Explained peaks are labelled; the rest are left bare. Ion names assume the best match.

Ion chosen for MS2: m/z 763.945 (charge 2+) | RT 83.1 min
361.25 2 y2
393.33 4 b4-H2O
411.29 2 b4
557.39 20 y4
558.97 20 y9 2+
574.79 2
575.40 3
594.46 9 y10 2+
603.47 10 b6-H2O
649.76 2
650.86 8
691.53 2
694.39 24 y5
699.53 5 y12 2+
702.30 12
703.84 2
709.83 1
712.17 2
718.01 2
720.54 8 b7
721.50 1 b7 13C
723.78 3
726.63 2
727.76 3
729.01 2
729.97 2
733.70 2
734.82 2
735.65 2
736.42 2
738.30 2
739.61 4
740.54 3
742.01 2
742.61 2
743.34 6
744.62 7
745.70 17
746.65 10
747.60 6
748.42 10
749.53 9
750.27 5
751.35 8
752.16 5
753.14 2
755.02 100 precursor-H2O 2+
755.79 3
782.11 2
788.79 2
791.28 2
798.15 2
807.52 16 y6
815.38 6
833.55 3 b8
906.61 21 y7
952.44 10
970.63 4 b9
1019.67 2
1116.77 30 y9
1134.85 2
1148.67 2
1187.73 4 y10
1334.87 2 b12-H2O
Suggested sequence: EPIAPIVIHPVWR, probability 99%
Modified residues: none | Formula: C74H115N19O16 | Calculated mass: 1525.8769 Da | Share of listed intensity explained: 61% | Cleavages seen: 8 of 12 | Observed mass: 1525.875 Da | Residues the ladder does not order: P2-I3, P5-I6, P10-V11, W12-R13

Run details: Derived from Saccharomyces cerevisiae. The sample: material: mother cells; treatment: alpha-factor synchronization; time: one cell cycle after G1 release; fraction: fraction 16. Protease: trypsin. Instrument | LTQ Orbitrap. Fragment tolerance: 0.5 m/z.